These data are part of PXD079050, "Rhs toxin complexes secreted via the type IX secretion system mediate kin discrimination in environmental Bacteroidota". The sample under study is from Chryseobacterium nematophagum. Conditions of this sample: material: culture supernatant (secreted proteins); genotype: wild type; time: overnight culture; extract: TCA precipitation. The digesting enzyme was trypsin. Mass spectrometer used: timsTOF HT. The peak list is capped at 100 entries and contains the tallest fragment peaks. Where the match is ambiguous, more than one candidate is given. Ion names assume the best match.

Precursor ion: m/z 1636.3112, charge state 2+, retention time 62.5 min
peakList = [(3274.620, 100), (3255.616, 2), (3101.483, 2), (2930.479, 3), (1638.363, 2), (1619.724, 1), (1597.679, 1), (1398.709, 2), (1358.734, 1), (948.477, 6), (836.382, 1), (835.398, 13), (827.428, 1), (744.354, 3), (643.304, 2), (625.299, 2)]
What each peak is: 835.40 y7, 948.48 y8, 744.35 b9, 625.30 b8-18, 643.30 b8, 3101.48 y29, 1398.71 y12
Possible identities: {"GLGN(deam)GTAATPFIVTNEITDSYTVLPGDDYIR": "50%"}
Neutral mass: 3270.608 Da